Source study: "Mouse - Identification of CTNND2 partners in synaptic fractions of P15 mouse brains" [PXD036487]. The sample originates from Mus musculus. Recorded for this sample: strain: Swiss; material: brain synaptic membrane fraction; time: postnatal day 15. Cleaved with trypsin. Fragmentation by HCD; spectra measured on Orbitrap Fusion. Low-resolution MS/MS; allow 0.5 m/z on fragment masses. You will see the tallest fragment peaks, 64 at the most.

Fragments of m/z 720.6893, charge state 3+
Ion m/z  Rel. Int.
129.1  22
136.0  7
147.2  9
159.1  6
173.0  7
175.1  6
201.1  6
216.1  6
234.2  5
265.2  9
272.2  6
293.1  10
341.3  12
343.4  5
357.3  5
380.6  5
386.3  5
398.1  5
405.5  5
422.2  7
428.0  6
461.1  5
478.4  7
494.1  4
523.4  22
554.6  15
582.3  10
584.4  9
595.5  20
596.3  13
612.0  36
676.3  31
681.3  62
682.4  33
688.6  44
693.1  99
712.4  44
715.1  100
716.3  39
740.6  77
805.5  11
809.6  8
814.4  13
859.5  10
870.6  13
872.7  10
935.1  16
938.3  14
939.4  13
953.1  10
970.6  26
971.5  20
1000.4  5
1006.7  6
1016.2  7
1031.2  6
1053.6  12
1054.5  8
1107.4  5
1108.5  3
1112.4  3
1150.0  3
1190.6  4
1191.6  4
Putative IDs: {"VRAAAEDAWHDEKPPQSPR": "secure, 99%"}
Precursor mass error: -2.2 ppm
Matched intensity: 56%
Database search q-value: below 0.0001
Protein match: Testis-specific Y-encoded-like protein 5 (Tspyl5, Q69ZB3)
Residues: 25-43
Measured neutral mass: 2159.046 Da
Stretches of unproven order: A5-D7, P15-S17
Fragment matches:
| m/z | ion |
|---|---|
| 715.1 | precursor-H2O³⁺ |
| 740.6 | b13²⁺ |
| 681.3 | y6 |
| 688.6 | y11²⁺ |
| 612.0 | b11²⁺ |
| 682.4 | y6 13C |
| 676.3 | b12²⁺ |
| 970.6 | b9 |
| 129.1 | b2²⁺ |
| 971.5 | b9 13C |
| 554.6 | b10²⁺ |
| 938.3 | y8 |
| 1053.6 | y9 |
| 341.3 | y6²⁺ or y3-H2O |
| 953.1 | y17²⁺ |
| 584.4 | y5 |
| 1054.5 | y9 13C |
| 809.6 | y7 |
| 159.1 | imm W |
| 1031.2 | y18²⁺ |
| 175.1 | y1 |
| 272.2 | y2 |
| 405.5 | y7²⁺ |
| 1107.4 | b10 |
| 398.1 | b4 |
| 357.3 | b7²⁺ |
| 1190.6 | y10 |
| 1108.5 | b10 13C |